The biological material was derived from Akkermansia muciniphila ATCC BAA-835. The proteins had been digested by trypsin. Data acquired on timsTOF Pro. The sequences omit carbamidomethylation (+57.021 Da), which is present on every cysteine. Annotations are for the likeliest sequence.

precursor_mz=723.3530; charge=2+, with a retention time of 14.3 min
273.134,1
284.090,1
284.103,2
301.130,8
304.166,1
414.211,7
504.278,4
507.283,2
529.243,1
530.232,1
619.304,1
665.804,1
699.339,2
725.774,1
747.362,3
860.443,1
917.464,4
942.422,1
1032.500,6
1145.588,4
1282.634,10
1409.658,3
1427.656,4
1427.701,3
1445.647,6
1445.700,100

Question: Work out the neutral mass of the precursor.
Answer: 1444.691 Da = 2 × (m/z − 1.00728).

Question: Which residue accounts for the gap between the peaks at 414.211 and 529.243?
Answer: Measured gap 115.032 versus residue mass 115.027: a match to aspartate (D).

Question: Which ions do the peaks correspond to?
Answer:
1445.70  p
1282.63  y11
301.13  b2
414.21  b3
1032.50  y9
504.28  y4
917.46  y8
1145.59  y10
747.36  y6
699.34  b6
619.30  y5
529.24  b4
860.44  y7
304.17  y2
942.42  b8
273.13  a2

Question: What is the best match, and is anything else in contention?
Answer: YHIDGIQDSLER (high, 99%)

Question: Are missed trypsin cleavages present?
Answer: No.

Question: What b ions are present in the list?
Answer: b2, b3, b4, b6 and b8.

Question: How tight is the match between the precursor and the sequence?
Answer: Calculation gives m/z 723.3546, hence an error of -2.2 ppm.

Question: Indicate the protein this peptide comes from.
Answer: ROK family protein (Amuc_0590, B2UPF0), residues 191 to 202.